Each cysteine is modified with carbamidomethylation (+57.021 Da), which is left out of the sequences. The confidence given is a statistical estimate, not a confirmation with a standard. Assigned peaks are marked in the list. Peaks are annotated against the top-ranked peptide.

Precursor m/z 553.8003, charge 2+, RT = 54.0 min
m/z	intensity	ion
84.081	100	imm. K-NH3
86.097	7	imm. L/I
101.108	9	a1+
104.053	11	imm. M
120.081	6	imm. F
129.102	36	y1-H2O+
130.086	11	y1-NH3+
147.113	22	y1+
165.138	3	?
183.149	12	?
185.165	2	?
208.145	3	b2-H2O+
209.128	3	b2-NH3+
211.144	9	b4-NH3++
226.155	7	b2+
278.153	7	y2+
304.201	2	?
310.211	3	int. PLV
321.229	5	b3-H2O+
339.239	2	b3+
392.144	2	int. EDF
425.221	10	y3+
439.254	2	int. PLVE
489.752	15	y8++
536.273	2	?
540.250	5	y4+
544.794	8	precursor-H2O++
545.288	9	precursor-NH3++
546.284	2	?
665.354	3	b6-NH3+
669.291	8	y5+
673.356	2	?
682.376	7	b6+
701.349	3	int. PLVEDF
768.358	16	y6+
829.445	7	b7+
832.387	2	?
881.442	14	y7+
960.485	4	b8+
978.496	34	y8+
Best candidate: KPLVEDFMK
Confidence: 0.99
PTMs: none
Error: +1.7 ppm
Explained intensity: 94%
Cleavages seen: 8 of 8
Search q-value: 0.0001
Precursor neutral mass: 1105.586 Da
Stretches of unproven order: none

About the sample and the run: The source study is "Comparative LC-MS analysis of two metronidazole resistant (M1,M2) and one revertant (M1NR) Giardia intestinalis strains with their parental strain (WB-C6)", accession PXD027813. Source organism: Giardia lamblia ATCC 50803. Sample conditions: material: trophozoite cells; medium: TYI-S-33; strain: WB-C6; genotype: parental, metronidazole sensitive. The proteins were cleaved with trypsin. Spectra from Q Exactive Plus, fragmentation method HCD.